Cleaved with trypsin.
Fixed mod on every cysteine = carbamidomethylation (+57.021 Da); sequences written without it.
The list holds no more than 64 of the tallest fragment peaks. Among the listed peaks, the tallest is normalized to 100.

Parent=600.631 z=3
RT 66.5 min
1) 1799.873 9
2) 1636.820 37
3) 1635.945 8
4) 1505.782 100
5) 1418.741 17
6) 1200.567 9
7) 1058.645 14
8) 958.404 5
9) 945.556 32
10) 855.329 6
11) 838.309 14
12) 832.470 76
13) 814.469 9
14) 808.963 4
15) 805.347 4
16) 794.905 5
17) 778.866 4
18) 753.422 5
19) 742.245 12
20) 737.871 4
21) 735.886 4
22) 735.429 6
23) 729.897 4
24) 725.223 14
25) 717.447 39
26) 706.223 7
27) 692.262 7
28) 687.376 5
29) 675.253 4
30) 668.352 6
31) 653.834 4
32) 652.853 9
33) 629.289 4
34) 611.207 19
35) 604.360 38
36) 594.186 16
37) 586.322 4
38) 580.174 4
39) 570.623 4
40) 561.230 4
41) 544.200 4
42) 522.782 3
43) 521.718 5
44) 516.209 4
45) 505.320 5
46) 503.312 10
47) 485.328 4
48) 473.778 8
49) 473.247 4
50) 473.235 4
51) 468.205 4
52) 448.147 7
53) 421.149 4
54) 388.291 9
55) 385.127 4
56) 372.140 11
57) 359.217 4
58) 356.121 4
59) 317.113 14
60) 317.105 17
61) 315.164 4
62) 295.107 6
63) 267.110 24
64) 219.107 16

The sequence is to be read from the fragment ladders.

The 3+ precursor ion, m/z 600.631, has neutral mass 1798.871 Da.

y ladder as read from the C-terminus, with water plus a proton (19.018) as the base:
y ion 388.291: +369.273 = a gap, left open
y ion 503.312: +115.021 = D
y ion 604.360: +101.048 = T
y ion 717.447: +113.087 = L/I
y ion 832.470: +115.023 = D
y ion 945.556: +113.086 = L/I
y ion 1058.645: +113.089 = L/I
y ion 1418.741: +360.096 = a gap, left open
y ion 1505.782: +87.041 = S
y ion 1636.820: +131.038 = M
Subtracting the last y ion from MH+: 163.06 = Y

The b series is read from the N-terminus and starts from a proton (1.007):
b2 295.107: +294.100 = a gap, perhaps F + M(+15.99), or M + Y
b ion 611.207: +316.100 = a gap, left open
b ion 742.245: +131.038 = M
b ion 855.329: +113.084 = L/I

b 611.207 plus y 1418.741 differs from the neutral mass plus two protons by 229.06 = a gap, perhaps D + N

Putting the steps together: YMS<229.06>MLLDLTD<369.273>. This is not a full sequence. I and L are not distinguished.

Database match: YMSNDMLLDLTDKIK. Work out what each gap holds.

- ND: calculated 229.070, observed 229.06
- KIK: calculated 369.274, observed 369.273
Total: 1798.885 Da calculated, 1798.871 Da from the precursor.

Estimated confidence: 0.99
Peaks accounted for: 267.110 [a2] | 295.107 [b2] | 317.105 [internal SND] | 388.291 [y3] | 448.147 [internal MSND] | 473.235 [internal DMLL] | 503.312 [y4] | 594.186 [b5-NH3] | 604.360 [y5] | 611.207 [b5] | 652.853 [y11^2] | 717.447 [y6] | 725.223 [b6-NH3] | 742.245 [b6] | 814.469 [y7-H2O] | 832.470 [y7] | 838.309 [b7-NH3] | 855.329 [b7] | 945.556 [y8] | 1058.645 [y9] | 1418.741 [y12] | 1505.782 [y13] | 1636.820 [y14] | 1799.873 [precursor]